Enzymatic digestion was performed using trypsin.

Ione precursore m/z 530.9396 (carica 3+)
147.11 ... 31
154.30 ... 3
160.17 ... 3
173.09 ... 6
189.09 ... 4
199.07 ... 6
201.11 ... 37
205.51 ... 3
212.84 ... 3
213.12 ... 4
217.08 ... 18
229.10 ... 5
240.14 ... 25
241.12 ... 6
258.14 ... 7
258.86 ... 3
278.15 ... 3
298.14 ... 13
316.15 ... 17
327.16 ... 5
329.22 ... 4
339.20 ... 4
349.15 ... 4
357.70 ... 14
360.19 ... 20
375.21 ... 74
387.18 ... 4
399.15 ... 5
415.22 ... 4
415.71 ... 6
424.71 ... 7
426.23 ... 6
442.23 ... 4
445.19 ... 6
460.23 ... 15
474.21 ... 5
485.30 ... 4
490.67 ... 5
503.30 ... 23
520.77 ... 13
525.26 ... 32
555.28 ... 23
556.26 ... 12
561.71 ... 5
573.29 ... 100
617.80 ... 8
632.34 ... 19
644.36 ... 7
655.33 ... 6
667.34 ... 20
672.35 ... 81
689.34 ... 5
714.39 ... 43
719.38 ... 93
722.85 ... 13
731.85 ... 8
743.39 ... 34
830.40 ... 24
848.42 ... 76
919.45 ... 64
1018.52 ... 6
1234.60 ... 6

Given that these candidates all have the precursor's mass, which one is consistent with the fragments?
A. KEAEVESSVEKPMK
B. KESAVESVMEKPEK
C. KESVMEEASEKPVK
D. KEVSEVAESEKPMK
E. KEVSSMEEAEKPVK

KEVSEVAESEKPMK, candidate D.

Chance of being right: 0.99
Peaks accounted for: 147.11 (y1), 189.09 (SE-28 internal), 199.07 (SE-18 internal), 217.08 (SE internal), 229.10 (PM internal), 240.14 (b2-18), 241.12 (b2-17), 258.14 (b2), 278.15 (y2), 298.14 (EVS-18 internal), 316.15 (EVS internal), 329.22 (a3), 339.20 (b3-18), 360.19 (y6(2+)), 375.21 (y3), 387.18 (SEVA internal), 415.22 (VSEV internal), 415.71 (y7-18(2+)), 424.71 (y7(2+)), 426.23 (b4-18), 442.23 (SEKP internal), 445.19 (EVSE internal), 460.23 (y8(2+)), 474.21 (ESEK internal), 503.30 (y4), 525.26 (prec-17(3+)), 555.28 (b5-18), 556.26 (b5-17), 573.29 (b5), 617.80 (y11(2+)), 632.34 (y5), 644.36 (a6), 655.33 (b6-17), 667.34 (y12(2+)), 672.35 (b6), 719.38 (y6), 722.85 (b13(2+)), 731.85 (y13(2+)), 743.39 (b7), 830.40 (y7-18), 848.42 (y7), 919.45 (y8), 1018.52 (y9), 1234.60 (y11)